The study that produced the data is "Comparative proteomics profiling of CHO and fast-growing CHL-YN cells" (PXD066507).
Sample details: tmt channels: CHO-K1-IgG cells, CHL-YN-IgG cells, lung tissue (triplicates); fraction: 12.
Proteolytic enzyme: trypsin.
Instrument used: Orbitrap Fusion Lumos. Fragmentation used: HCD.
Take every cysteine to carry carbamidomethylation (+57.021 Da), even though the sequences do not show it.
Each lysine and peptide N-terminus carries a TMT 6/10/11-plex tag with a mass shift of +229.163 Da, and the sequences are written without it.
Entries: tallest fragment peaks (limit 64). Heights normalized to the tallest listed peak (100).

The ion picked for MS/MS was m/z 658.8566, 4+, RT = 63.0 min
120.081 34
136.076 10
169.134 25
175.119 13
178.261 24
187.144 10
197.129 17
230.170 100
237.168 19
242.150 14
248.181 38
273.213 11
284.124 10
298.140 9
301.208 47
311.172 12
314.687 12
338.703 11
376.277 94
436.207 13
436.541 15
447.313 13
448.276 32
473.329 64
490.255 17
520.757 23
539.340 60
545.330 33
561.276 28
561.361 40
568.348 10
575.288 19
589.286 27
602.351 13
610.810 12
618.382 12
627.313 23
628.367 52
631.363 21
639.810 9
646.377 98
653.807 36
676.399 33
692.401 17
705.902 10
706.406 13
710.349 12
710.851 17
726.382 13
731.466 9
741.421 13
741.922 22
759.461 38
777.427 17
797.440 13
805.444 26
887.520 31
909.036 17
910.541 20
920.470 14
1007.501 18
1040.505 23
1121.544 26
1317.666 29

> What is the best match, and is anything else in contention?
APFTLQVDTLPVNSDEHYK
Estimated confidence: very high

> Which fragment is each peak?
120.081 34 immonium F
136.076 10 immonium Y
169.134 25 int. PV-CO
175.119 13 unassigned
178.261 24 unassigned
187.144 10 unassigned
197.129 17 int. PV
230.170 100 cleaved tag
237.168 19 unassigned
242.150 14 int. LQ
248.181 38 unassigned
273.213 11 a(1)
284.124 10 unassigned
298.140 9 unassigned
301.208 47 b(1)
311.172 12 int. PVN
314.687 12 unassigned
338.703 11 y(3)^2+
376.277 94 y(1)
436.207 13 unassigned
436.541 15 unassigned
447.313 13 unassigned
448.276 32 unassigned
473.329 64 unassigned
490.255 17 unassigned
520.757 23 unassigned
539.340 60 y(2)
545.330 33 b(3)
561.276 28 y(7)^2+
561.361 40 unassigned
568.348 10 unassigned
575.288 19 unassigned
589.286 27 unassigned
602.351 13 unassigned
610.810 12 y(8)^2+
618.382 12 a(4)
627.313 23 unassigned
628.367 52 b(4)-H2O
631.363 21 unassigned
639.810 9 unassigned
646.377 98 b(4)
653.807 36 unassigned
676.399 33 y(3)
692.401 17 unassigned
705.902 10 unassigned
706.406 13 unassigned
710.349 12 unassigned
710.851 17 unassigned
726.382 13 unassigned
731.466 9 a(5)
741.421 13 unassigned
741.922 22 unassigned
759.461 38 b(5)
777.427 17 unassigned
797.440 13 unassigned
805.444 26 y(4)
887.520 31 b(6)
909.036 17 unassigned
910.541 20 unassigned
920.470 14 y(5)
1007.501 18 y(6)
1040.505 23 unassigned
1121.544 26 y(7)
1317.666 29 y(9)

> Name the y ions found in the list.
y1, y2, y3, y4, y5, y6, y7, y8 and y9.